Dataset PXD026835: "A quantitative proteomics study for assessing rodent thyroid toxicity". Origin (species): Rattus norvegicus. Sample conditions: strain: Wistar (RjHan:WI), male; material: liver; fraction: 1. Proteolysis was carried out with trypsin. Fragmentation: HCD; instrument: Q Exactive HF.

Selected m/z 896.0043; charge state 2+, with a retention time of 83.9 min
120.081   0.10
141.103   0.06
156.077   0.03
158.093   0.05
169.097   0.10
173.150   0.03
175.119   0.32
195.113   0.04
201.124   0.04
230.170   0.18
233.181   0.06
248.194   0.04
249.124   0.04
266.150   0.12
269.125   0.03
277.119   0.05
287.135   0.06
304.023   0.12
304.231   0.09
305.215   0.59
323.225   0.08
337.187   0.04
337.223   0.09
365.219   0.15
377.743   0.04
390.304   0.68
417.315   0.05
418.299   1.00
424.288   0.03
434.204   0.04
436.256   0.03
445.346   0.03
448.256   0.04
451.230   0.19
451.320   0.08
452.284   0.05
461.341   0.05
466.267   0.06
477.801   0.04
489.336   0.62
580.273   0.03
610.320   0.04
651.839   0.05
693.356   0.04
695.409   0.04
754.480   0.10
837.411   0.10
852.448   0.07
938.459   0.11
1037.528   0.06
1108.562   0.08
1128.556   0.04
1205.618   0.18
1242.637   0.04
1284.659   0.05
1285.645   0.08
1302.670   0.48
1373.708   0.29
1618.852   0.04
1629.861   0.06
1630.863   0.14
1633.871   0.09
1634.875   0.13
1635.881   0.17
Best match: (+304.21)-IAPPAVTGSLEFER
Confidence in the match: 99%
Mods: a TMTpro tag on the N-terminus
Elemental formula: C75[13C]7H132N18[15N]2O24
Theoretical neutral mass: 1789.9899 Da
Mass error: +2.3 ppm
Explained intensity: 75%
Backbone bonds with an ion: 11 of 13
Residues the ladder does not order: G8-S9, F12-E13
Assignments: 175.119 y1, 451.230 y3, 580.273 y4, 693.356 y5, 837.411 y7, 938.459 y8, 1037.528 y9, 1108.562 y10, 1205.618 y11, 1302.670 y12, 651.839 y12^2, 1373.708 y13, 418.299 b1, 489.336 b2, 754.480 b5, 158.093 y1-NH3, 287.135 y2-NH3, 434.204 y3-NH3, 1284.659 y12-H2O, 1285.645 y12-NH3, 390.304 a1, 461.341 a2, 141.103 internal AP-CO, 169.097 internal AP, 195.113 internal PP, 201.124 internal VT, 249.124 internal EF-CO, 266.150 internal APP, 277.119 internal EF, 337.187 internal APPA, 365.219 internal PPAV, 466.267 internal PPAVT, 120.081 F immonium, 305.215 cleaved tag